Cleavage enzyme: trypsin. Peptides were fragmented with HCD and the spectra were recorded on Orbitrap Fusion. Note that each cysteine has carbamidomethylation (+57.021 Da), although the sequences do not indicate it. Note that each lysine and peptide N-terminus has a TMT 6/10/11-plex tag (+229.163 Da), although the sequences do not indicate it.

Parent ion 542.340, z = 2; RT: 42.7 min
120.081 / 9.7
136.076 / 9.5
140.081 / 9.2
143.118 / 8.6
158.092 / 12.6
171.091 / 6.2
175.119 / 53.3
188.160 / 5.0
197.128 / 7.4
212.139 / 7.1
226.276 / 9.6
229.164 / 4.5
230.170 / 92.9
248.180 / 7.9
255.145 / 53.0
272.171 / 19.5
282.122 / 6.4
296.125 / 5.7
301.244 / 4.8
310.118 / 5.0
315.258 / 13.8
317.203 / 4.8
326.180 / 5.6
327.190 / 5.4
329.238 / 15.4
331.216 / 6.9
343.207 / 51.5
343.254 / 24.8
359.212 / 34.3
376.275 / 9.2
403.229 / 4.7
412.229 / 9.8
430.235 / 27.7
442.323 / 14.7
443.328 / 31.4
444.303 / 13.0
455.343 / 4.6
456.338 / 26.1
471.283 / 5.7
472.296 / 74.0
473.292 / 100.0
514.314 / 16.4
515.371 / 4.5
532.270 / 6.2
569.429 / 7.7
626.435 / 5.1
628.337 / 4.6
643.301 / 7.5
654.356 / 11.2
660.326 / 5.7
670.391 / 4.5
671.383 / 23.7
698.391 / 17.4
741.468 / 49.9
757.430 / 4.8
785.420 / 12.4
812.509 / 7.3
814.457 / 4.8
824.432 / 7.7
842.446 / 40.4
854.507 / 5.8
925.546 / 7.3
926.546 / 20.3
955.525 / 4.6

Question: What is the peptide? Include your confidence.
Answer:
1) LLLGDAPR [99%]

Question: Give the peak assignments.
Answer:
- y1-NH3, 158.092
- y1, 175.119
- tag ion, 230.170
- y2-NH3, 255.145
- y2, 272.171
- a1, 315.258
- y3-NH3, 326.180
- y3, 343.207
- b1, 343.254
- b2, 456.338
- b3, 569.429
- b4, 626.435
- y6, 628.337
- b5, 741.468
- b6, 812.509

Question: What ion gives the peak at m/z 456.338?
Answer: What appears at m/z 456.338 is b2, namely the first 2 residues (LL), charge 1+.

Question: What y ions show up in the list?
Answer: y1, y2, y3 and y6.

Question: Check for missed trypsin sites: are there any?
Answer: Count: 0.

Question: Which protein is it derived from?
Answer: Zinc finger and BTB domain-containing protein 9 (ZBTB9, Q96C00), residues 77 to 84.